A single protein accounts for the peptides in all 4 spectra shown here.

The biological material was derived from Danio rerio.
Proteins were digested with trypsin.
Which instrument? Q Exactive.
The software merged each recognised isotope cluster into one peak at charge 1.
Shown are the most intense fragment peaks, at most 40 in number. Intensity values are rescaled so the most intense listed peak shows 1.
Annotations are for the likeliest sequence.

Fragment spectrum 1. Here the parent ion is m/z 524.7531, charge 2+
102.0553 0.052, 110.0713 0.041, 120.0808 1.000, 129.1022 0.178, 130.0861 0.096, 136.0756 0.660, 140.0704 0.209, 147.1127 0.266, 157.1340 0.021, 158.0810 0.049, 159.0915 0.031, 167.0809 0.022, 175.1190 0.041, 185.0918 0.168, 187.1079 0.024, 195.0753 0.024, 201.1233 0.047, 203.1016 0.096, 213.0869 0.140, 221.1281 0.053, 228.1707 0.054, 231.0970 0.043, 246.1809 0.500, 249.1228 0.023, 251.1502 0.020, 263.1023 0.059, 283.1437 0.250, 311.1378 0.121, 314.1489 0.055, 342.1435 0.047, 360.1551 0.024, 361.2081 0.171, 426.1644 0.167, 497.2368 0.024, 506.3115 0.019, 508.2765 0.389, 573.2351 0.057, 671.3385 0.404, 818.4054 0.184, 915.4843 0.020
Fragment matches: 147.1127 (y1 +K); 246.1809 (y2 +V); 361.2081 (y3 +D); 508.2765 (y4 +F); 671.3385 (y5 +Y); 818.4054 (y6 +F); 231.0970 (b2 +ET); 129.1022 (y1-H2O); 130.0861 (y1-NH3); 228.1707 (y2-H2O); 213.0869 (b2-H2O); 360.1551 (b3-H2O); 102.0553 (a1); 203.1016 (a2); 221.1281 (internal TF-CO); 249.1228 (internal TF); 263.1023 (internal FD); 283.1437 (internal FY-CO); 311.1378 (internal FY); 426.1644 (internal YFD); 573.2351 (internal FYFD); 120.0808 (immonium F); 136.0756 (immonium Y)
Peptide: ETFYFDVK, very high

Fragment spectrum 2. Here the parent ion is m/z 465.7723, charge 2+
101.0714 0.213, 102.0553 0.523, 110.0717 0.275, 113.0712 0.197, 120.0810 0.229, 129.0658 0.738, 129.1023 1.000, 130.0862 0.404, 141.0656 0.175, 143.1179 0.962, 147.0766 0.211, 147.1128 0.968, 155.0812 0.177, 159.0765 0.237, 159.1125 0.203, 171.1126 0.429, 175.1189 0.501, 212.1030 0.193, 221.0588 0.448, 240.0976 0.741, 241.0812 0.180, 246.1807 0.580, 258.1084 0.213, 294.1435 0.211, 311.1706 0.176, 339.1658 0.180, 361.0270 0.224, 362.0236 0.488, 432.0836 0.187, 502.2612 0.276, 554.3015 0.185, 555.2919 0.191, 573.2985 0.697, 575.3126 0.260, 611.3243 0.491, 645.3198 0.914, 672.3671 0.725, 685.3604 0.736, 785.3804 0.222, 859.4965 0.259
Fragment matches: 147.1128 (y1 +K); 246.1807 (y2 +V); 859.4965 (y8); 129.0658 (b2 +AG); 685.3604 (b7); 129.1023 (y1-H2O); 130.0862 (y1-NH3); 101.0714 (a2)
Peptide: AGATIRDVK, very high

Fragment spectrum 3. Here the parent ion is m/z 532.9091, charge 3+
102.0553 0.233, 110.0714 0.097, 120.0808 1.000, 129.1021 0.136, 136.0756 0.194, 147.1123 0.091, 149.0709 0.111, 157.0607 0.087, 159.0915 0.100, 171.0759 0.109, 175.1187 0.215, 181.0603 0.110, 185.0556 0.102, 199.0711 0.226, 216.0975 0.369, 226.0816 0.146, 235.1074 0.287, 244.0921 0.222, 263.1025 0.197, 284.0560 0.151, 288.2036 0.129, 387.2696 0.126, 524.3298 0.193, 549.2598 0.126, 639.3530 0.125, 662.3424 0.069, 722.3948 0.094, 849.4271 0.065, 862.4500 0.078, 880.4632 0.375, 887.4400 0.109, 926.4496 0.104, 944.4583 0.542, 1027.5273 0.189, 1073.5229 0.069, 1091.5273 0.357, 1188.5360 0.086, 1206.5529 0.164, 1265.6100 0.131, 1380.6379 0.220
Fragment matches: 175.1187 (y1 +R); 288.2036 (y2 +I); 387.2696 (y3 +V); 524.3298 (y4 +H); 639.3530 (y5 +D); 887.4400 (y7 +TM(ox)); 944.4583 (y8 +G); 1091.5273 (y9 +F); 1206.5529 (y10 +D); 244.0921 (b2 +NE); 722.3948 (y6-CH4SO); 880.4632 (y8-CH4SO); 926.4496 (y8-H2O); 1027.5273 (y9-CH4SO); 1073.5229 (y9-H2O); 1188.5360 (y10-H2O); 226.0816 (b2-H2O); 216.0975 (a2); 235.1074 (internal FD-CO); 263.1025 (internal FD); 102.0553 (immonium E); 110.0714 (immonium H); 120.0808 (immonium F)
Peptide: NEFDFGTM(ox)DHVIR, very high

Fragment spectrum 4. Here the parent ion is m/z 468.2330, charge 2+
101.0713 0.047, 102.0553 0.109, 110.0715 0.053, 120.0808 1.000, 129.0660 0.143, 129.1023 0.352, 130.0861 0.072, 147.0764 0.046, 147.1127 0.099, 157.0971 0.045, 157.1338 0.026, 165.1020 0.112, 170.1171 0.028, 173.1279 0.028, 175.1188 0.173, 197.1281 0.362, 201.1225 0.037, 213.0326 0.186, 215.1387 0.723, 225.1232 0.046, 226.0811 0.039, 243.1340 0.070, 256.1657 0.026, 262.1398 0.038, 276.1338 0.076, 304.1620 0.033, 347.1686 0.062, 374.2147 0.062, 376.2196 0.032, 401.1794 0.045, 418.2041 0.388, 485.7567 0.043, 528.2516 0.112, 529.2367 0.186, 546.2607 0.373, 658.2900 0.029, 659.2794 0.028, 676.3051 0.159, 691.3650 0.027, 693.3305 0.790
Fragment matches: 175.1188 (y1 +R); 304.1620 (y2 +E); 418.2041 (y3 +N); 546.2607 (y4 +Q); 693.3305 (y5 +F); 347.1686 (y5++); 243.1340 (b2 +EI); 401.1794 (y3-NH3); 528.2516 (y4-H2O); 529.2367 (y4-NH3); 676.3051 (y5-NH3); 225.1232 (b2-H2O); 102.0553 (a1); 215.1387 (a2); 276.1338 (internal FQ); 101.0713 (immonium Q); 120.0808 (immonium F)
Peptide: EIFQNER, very high

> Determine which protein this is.
NAD(P) transhydrogenase, mitochondrial isoform X1 (nnt, A0AC58I8H8).

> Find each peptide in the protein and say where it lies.
EIFQNER (60-66), AGATIRDVK (105-113), ETFYFDVK (400-407), NEFDFGTMDHVIR (408-420).

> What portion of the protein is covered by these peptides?
Residues covered: 37; residues in the protein: 1079; coverage: 3%.